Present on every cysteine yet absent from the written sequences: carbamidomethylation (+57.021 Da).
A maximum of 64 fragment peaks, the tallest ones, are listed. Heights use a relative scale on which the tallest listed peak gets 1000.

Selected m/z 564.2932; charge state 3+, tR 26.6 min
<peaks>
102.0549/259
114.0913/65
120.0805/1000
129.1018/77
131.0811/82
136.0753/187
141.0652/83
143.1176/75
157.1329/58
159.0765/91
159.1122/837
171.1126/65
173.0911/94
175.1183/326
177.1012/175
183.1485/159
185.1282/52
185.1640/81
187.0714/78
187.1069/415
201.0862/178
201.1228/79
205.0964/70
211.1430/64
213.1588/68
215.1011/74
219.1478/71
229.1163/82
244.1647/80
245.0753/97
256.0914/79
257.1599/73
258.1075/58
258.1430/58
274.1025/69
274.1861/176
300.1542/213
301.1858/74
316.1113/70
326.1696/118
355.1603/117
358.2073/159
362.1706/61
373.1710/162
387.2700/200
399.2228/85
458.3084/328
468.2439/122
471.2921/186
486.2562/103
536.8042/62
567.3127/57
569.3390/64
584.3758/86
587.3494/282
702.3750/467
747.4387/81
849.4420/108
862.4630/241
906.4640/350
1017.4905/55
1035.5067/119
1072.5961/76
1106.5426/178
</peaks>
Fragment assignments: 175.12 y1; 274.19 y2; 387.27 y3; 458.31 y4; 587.35 y5; 702.38 y6; 849.44 y7; 906.46 y8; 1035.51 y9; 1106.54 y10; 187.11 b2; 258.14 b3; 373.17 b4; 486.26 b5; 257.16 y2-NH3; 569.34 y5-H2O; 1017.49 y9-H2O; 355.16 b4-H2O; 468.24 b5-H2O; 567.31 b6-H2O; 159.11 a2; 143.12 internal VA-CO; 157.13 internal AI-CO; 159.08 internal AD-CO; 171.11 internal VA; 173.09 internal AE-CO; 177.10 internal GF-CO; 185.13 internal AI; 185.16 internal LV-CO; 187.07 internal AD; 201.09 internal AE; 201.12 internal DL-CO; 205.10 internal GF; 213.16 internal LV; 229.12 internal DL; 245.08 internal DE; 258.11 internal AEG; 300.15 internal ADL; 316.11 internal DEA; 399.22 internal VADL; 102.05 immonium E; 120.08 immonium F
Peptide: SVADLVAEGFDEAIVR [99%]
Formula: C74H119N19O26 | Intensity explained: 77% | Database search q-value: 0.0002 | Stretches of unproven order: S1-V2

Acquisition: Protease used: trypsin. Spectra from Q Exactive HF, fragmentation method HCD.